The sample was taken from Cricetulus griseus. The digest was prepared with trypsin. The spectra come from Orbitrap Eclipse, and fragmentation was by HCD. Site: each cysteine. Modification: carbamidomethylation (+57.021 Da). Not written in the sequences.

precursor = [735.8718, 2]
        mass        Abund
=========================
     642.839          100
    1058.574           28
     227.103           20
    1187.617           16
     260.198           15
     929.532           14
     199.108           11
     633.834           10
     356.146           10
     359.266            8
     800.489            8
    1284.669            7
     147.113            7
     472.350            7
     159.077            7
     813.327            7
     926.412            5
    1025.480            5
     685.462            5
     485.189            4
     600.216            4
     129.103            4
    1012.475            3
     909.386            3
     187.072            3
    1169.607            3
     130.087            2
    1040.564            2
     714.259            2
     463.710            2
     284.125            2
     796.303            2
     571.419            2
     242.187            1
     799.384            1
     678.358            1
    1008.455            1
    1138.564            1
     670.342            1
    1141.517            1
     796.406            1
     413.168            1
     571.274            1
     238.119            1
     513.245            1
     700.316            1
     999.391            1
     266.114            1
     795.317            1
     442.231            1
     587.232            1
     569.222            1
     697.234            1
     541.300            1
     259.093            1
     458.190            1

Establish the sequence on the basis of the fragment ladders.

With a charge of 2+, the precursor at m/z 735.8718 amounts to 1469.729 Da as a neutral molecule.

y series, C-terminal end first, starting from the mass of water plus a proton (19.018):
y1 147.113: +128.095 = K
y2 260.198: +113.085 = L/I
y3 359.266: +99.068 = V
y4 472.350: +113.084 = L/I
y5 571.419: +99.069 = V
y6 685.462: +114.043 = N
y7 800.489: +115.027 = D
y8 929.532: +129.043 = E
y9 1058.574: +129.042 = E
y10 1187.617: +129.043 = E
y11 1284.669: +97.052 = P
What remains between the final y ion and the whole peptide (MH+)? 186.07 = a gap that may be W, or A + D, or E + G (this step gives no order)

b-ion series, N-terminus onward, starting at 1.007 (a proton):
b ion 187.072: +186.065 = a gap that may be W, or A + D, or E + G (this step gives no order)
b ion 284.125: +97.053 = P
b ion 413.168: +129.043 = E
b ion 999.391: +586.223 = residues not identified by this step

What the steps support is [186.065 Da]PEEEDNVLVLK; they leave the rest open. Read L as L or I.

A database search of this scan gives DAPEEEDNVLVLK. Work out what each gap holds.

DA accounts for the 186.065 gap (calc. 186.064).
The whole peptide comes to 1469.725 Da, against 1469.729 measured.

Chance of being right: 99%
Identified fragments: 129.103 y1-H2O, 130.087 y1-NH3, 147.113 y1, 159.077 a2, 187.072 b2, 199.108 internal-PE-CO, 227.103 internal-PE, 242.187 y2-H2O, 259.093 internal-EE, 260.198 y2, 266.114 b3-H2O, 284.125 b3, 356.146 internal-PEE, 359.266 y3, 413.168 b4, 442.231 internal-DNVL, 458.190 internal-EDNV, 472.350 y4, 485.189 internal-PEEE, 571.419 y5, 600.216 internal-PEEED, 633.834 y11-H2O++, 642.839 y11++, 678.358 y12++, 685.462 y6, 714.259 internal-PEEEDN, 800.489 y7, 929.532 y8, 999.391 b9, 1040.564 y9-H2O, 1058.574 y9, 1169.607 y10-H2O, 1187.617 y10, 1284.669 y11